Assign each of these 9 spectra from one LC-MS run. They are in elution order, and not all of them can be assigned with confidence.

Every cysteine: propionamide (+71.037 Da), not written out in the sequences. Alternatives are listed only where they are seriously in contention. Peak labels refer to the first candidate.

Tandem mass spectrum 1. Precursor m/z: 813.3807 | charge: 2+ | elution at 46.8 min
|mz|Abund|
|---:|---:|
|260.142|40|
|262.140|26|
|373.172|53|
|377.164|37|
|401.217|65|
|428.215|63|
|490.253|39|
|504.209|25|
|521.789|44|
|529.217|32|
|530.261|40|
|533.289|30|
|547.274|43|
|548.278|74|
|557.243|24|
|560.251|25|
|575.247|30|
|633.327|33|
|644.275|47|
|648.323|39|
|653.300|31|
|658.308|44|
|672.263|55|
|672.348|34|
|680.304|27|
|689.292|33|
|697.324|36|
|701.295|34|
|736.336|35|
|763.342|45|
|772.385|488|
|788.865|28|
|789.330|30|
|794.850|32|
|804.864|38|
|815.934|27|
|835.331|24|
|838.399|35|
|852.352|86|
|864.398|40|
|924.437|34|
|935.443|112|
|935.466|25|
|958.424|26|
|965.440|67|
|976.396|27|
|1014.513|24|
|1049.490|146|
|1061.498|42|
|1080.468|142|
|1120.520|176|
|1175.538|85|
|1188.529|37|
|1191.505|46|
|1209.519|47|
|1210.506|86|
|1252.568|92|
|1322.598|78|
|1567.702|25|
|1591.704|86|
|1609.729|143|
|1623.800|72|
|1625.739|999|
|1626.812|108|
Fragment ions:
- y5, 533.29
- y6, 648.32
- y7, 763.34
- y8, 864.40
- y9, 965.44
- y10, 1080.47
- y11, 1209.52
- y12, 1322.60
- y7-H2O 2+, 373.17
- y11-H2O, 1191.51
- y12-NH3 2+, 653.30
- p-NH3 2+, 804.86
Call: RFLEDTTDDGELSK - good, 90%
Molecular formula: C68H108N18O28
Precursor mass error: -6.9 ppm
Share of listed intensity explained: 14%
Bonds covered: 8 of 13
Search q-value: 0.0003
From protein: Septin-4 (SEPTIN4, O43236)
Position in protein: 23-36

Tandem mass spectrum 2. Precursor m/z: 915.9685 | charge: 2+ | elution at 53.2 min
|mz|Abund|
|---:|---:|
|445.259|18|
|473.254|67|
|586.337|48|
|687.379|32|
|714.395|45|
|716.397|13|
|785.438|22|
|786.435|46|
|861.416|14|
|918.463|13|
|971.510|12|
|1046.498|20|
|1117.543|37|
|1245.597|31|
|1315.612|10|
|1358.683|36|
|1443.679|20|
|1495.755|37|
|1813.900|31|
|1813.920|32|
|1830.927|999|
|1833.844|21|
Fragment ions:
- y7, 687.38
- y8, 861.42
- y10, 1046.50
- b7, 785.44
- b12, 1315.61
- b13, 1443.68
- p, 1830.93
Call: EIVLTQTGQCGNQIGAK - good, 90%
Molecular formula: C76H131N23O27S
Precursor mass error: -4.4 ppm
Share of listed intensity explained: 70%
Bonds covered: 5 of 16
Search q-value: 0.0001
From protein: Tubulin beta 8B (TUBB8B, A6NNZ2)
Position in protein: 3-19

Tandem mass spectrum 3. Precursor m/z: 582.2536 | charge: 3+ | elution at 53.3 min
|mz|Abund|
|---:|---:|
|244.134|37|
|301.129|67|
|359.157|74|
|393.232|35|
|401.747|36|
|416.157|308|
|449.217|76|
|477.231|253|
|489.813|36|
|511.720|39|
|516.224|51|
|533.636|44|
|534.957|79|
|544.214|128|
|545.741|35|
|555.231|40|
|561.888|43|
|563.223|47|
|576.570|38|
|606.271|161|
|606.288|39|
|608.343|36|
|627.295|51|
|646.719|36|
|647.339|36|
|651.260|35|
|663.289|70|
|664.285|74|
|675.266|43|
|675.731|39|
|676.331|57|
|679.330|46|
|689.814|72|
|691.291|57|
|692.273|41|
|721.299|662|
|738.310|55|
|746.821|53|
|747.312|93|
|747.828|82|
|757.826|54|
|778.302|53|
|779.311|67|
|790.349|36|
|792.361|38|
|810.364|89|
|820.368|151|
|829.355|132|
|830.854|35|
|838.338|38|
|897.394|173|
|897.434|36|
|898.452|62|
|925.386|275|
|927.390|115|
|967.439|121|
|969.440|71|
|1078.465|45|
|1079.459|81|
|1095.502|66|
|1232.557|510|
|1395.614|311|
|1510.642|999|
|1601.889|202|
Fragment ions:
- y4, 477.23
- y5, 606.27
- y6, 721.30
- y7, 820.37
- y8, 967.44
- y9, 1095.50
- y10, 1232.56
- y11, 1395.61
- y12, 1510.64
- y13 2+, 829.36
- b6, 778.30
- b7, 925.39
- y3-NH3, 359.16
- y9-NH3, 1078.47
- y12-H2O 2+, 746.82
- y12-NH3 2+, 747.31
- a7, 897.39
- p-NH3 3+, 576.57
- internal YH, 301.13
- internal DYH, 416.16
- internal DYHQ, 544.21
- internal FDYH, 563.22
Call: SFDYHQFVDETNDK - firm, 99%
Molecular formula: C77H105N19O28
Precursor mass error: +0.8 ppm
Share of listed intensity explained: 67%
Bonds covered: 10 of 13
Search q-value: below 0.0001
From protein: Apolipoprotein B-100 (APOB, P04114)
Position in protein: 2429-2442

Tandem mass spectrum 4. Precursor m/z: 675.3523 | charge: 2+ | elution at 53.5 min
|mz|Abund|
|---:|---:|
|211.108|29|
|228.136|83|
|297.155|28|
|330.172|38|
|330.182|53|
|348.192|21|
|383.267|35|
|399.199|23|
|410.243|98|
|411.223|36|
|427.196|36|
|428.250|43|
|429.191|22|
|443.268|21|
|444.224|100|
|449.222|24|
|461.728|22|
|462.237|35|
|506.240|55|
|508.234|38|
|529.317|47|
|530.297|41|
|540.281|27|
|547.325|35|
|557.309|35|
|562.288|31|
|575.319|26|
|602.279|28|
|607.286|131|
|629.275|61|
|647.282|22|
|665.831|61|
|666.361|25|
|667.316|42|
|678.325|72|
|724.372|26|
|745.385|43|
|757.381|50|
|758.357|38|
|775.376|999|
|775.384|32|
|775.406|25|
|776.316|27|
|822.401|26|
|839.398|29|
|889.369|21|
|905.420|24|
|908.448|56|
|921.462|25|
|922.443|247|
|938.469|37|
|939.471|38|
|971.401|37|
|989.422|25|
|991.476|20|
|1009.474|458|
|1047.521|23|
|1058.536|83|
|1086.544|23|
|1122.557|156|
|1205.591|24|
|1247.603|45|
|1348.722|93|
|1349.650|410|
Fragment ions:
- y3, 449.22
- y4, 506.24
- y5, 607.29
- y6, 678.33
- y7, 775.38
- y8, 922.44
- y8 2+, 461.73
- y9, 1009.47
- y10, 1122.56
- b2, 228.14
- b4, 428.25
- b5, 575.32
- y7-NH3, 758.36
- y8-NH3, 905.42
- y9-H2O, 991.48
- b2-NH3, 211.11
- b4-H2O, 410.24
- b4-NH3, 411.22
- b5-H2O, 557.31
- a5, 547.33
- internal ISF-H2O, 330.18
- internal ISF, 348.19
- internal NISF, 462.24
- internal PATGCQ, 629.28
Call: LNISFPATGCQK - firm, 99%
Molecular formula: C59H96N16O18S
Precursor mass error: +6.8 ppm
Share of listed intensity explained: 60%
Bonds covered: 8 of 11
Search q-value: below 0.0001
From protein: Small ribosomal subunit protein eS6 (RPS6, P62753)
Position in protein: 3-14

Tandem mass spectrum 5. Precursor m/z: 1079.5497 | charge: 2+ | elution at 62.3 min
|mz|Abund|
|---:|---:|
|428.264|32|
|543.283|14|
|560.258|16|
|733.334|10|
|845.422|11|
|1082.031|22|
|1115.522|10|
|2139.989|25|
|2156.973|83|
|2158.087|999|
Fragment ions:
- y4, 428.26
- y5, 543.28
- b5, 560.26
- b8, 845.42
- p, 2158.09
Call: KACADATLSQITNNIDPVGR - tentative, 60% / none of these - tentative, 40%

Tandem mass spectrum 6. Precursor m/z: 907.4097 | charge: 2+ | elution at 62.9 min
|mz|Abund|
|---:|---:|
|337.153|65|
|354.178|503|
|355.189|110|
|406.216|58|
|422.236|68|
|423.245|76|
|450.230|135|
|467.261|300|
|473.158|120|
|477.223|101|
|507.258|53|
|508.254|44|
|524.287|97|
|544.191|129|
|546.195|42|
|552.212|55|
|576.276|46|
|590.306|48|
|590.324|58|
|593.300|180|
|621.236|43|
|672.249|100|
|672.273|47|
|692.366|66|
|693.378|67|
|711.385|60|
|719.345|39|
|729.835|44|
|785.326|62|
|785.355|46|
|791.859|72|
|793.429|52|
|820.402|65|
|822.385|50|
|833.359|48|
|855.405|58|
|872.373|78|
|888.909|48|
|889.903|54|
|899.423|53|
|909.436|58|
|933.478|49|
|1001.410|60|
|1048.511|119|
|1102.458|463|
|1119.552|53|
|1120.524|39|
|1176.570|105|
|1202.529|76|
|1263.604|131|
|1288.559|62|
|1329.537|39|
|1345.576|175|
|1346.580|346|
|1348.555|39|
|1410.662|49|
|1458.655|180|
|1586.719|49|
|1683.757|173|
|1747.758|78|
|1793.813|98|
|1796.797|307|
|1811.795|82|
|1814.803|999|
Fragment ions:
- y3, 477.22
- y4, 590.31
- y5, 719.35
- y6, 820.40
- y7, 933.48
- y8, 1048.51
- y9, 1119.55
- y10, 1176.57
- y11, 1263.60
- y12, 1410.66
- b6-NH3, 621.24
Call: MTNGFSGADLTEICQR - good, 90%
Molecular formula: C74H120N22O27S2
Precursor mass error: -4.8 ppm
Share of listed intensity explained: 11%
Bonds covered: 10 of 15
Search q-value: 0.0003
From protein: Transitional endoplasmic reticulum ATPase (VCP, P55072)
Position in protein: 678-693

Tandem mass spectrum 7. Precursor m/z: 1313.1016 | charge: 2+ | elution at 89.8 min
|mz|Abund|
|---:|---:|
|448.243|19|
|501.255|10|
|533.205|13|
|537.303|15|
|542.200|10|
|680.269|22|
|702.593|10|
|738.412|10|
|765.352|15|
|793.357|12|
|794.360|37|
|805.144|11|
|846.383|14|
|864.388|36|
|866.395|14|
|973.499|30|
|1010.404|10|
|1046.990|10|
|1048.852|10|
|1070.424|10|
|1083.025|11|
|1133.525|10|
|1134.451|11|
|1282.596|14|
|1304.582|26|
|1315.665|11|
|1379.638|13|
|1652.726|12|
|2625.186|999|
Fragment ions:
- y7, 973.50
- y16 2+, 1046.99
- b5, 533.21
- b6, 680.27
- b7, 793.36
- b8, 864.39
- b14, 1652.73
- b8-H2O, 846.38
- p-NH3 2+, 1304.58
Call: CGETAFIAPQCEM[Oxidation]IPIEWVCR - good, 90%
Molecular formula: C114H177N29O34S4
Precursor mass error: -0.3 ppm
Share of listed intensity explained: 12%
Bonds covered: 5 of 20
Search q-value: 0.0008
From protein: Bifunctional phosphoribosylaminoimidazole carboxylase/phosphoribosylaminoimidazole succinocarboxamide synthetase (PAICS, P22234)
Position in protein: 81-101

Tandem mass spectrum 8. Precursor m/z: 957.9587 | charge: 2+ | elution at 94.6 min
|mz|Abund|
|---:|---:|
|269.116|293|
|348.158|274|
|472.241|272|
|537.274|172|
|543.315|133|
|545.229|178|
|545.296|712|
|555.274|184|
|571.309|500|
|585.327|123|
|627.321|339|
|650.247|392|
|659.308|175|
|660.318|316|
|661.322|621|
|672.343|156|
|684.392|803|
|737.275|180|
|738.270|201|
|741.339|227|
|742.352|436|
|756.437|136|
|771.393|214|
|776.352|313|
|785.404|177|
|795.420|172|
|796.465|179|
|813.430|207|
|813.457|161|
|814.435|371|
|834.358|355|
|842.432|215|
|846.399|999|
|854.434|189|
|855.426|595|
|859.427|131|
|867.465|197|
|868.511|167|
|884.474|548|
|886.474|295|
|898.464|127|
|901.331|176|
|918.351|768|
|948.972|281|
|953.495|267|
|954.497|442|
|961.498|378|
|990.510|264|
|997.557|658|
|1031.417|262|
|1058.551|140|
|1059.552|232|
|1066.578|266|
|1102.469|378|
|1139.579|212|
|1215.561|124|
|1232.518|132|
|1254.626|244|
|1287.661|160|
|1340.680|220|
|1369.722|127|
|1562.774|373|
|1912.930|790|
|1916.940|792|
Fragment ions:
- y6, 771.39
- y7, 842.43
- y10, 1139.58
- y11, 1254.63
- b3, 348.16
- b6, 661.32
- b7, 776.35
- p-H2O 2+, 948.97
Call: M[Oxidation]SIAELDPSIAVGFFCK - good, 90%
Molecular formula: C86H135N19O26S2
Precursor mass error: -12.5 ppm
Share of listed intensity explained: 12%
Bonds covered: 5 of 16
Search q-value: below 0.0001
From protein: Cysteine protease ATG4B (ATG4B, Q9Y4P1)
Position in protein: 308-324

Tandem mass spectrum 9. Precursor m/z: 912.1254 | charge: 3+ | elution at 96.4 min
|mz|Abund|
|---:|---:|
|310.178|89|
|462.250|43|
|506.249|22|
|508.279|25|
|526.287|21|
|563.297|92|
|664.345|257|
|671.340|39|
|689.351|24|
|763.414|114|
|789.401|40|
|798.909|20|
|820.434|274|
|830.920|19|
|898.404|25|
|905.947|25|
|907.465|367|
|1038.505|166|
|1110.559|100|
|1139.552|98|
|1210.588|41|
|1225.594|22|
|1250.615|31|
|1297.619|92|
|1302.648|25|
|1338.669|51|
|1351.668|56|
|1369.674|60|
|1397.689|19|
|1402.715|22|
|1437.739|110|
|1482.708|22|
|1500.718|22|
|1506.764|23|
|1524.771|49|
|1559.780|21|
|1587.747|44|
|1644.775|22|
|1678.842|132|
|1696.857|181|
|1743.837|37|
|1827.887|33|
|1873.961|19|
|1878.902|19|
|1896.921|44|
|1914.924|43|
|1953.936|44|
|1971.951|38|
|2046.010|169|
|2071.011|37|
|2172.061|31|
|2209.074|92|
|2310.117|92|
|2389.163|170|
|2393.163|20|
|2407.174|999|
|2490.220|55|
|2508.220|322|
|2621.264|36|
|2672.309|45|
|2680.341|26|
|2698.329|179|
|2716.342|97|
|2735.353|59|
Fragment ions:
- y3, 462.25
- y4, 563.30
- y5, 664.35
- y6, 763.41
- y7, 820.43
- y8, 907.47
- y9, 1038.51
- y10, 1139.55
- y11, 1210.59
- y12, 1297.62
- y17, 1873.96
- y19, 2046.01
- y20, 2209.07
- y21, 2310.12
- y22, 2407.17
- y23, 2508.22
- y24, 2621.26
- b5, 526.29
- b6, 689.35
- b11, 1225.59
- b12, 1338.67
- b13, 1437.74
- b14, 1524.77
- b16, 1696.86
- b17, 1827.89
- b18, 1914.92
- b19, 1971.95
- b20, 2071.01
- b21, 2172.06
- y16-NH3, 1743.84
- y22-H2O, 2389.16
- y23-H2O, 2490.22
- b3-H2O, 310.18
- b5-H2O, 508.28
- b6-H2O, 671.34
- b14-H2O, 1506.76
- b15-H2O 2+, 789.40
- b16-H2O, 1678.84
- b18-H2O, 1896.92
- b19-H2O, 1953.94
Call: LP[Oxidation]TPTYGDLNHLVSATMSGVTTCLR - firm, 98%
Molecular formula: C117H192N32O39S2
Precursor mass error: +2.8 ppm
Share of listed intensity explained: 82%
Bonds covered: 19 of 24

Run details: The sample derives from Homo sapiens. The sample: material: cerebral cortex; clinical group: chronic traumatic encephalopathy; extract: sarkosyl-insoluble fraction. Protein digestion was performed with trypsin. What were the spectra measured on? timsTOF Pro.